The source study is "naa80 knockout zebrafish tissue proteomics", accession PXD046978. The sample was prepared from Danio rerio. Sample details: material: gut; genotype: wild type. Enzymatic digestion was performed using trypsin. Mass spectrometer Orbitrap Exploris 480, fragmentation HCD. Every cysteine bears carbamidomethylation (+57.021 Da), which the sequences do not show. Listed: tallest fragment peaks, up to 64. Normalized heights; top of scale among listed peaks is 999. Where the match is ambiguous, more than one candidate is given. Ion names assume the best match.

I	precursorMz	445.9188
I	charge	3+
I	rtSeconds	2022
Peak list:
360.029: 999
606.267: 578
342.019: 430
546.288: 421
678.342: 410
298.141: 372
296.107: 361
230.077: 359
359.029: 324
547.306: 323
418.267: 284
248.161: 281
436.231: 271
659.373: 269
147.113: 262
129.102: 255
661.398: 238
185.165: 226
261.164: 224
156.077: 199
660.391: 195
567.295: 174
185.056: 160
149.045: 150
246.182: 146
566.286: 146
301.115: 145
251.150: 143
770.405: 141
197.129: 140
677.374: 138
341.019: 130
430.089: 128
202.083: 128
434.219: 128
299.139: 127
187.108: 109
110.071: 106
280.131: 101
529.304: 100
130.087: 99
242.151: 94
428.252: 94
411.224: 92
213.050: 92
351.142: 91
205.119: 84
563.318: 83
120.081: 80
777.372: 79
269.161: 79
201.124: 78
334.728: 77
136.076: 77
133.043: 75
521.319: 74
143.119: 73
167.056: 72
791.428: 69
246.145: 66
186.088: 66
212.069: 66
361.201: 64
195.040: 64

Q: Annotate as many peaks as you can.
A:
- 147.113: y1
- 246.182: y2
- 546.288: y5
- 659.373: y6
- 251.150: b2
- 436.231: b4
- 677.374: b6
- 129.102: y1-H2O
- 130.087: y1-NH3
- 770.405: y7-NH3
- 110.071: imm H

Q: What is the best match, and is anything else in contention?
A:
- IHQGIQIGQDVK 0.99

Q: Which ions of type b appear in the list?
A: b2, b4 and b6.